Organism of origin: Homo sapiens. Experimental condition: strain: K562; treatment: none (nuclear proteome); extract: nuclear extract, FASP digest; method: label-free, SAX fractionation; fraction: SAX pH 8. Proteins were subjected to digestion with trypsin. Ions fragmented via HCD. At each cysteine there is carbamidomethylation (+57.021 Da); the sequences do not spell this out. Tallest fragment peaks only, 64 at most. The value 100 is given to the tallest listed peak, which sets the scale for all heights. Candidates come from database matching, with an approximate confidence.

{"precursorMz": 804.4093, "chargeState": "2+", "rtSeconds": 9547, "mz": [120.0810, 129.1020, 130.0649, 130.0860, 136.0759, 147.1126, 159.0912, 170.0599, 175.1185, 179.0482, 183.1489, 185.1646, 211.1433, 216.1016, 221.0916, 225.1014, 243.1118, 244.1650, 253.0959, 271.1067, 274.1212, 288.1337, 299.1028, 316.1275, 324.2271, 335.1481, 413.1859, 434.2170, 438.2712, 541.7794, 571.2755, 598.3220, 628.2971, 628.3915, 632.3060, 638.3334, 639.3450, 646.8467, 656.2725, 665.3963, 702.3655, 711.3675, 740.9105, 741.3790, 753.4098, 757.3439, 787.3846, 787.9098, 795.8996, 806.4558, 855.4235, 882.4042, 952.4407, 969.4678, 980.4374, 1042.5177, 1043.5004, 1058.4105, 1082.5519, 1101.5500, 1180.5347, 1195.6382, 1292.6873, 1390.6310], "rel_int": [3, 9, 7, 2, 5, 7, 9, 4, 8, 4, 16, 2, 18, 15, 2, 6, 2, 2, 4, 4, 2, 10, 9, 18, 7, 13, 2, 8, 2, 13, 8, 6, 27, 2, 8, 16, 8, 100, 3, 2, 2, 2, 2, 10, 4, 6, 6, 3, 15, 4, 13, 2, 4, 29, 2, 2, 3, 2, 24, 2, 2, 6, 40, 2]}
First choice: WEPLLNNLGHVCR
Probability: 99%
Precursor error: +0.1 ppm
Matched intensity: 75%
Cleavages seen: 12 of 12
Taxon: Homo sapiens
Fragment matches:
ion	m/z
y(11)++	646.8467
y(11)	1292.6873
y(8)	969.4678
y(5)	628.2971
y(9)	1082.5519
b(2)	316.1275
int. PL	211.1433
y(11)-NH3++	638.3334
int. PL-CO	183.1489
p-NH3++	795.8996
y(2)	335.1481
y(9)++	541.7794
y(7)	855.4235
y(6)	741.3790
a(2)	288.1337
imm. W	159.0912
y(1)	175.1185
y(3)	434.2170
y(4)	571.2755
b(5)	639.3450
int. PLL	324.2271
y(10)	1195.6382
y(10)++	598.3220
y(8)-NH3	952.4407
int. PLLN	438.2712
int. PLLNNL	665.3963
y(12)++	711.3675
y(12)-H2O++	702.3655
b(3)	413.1859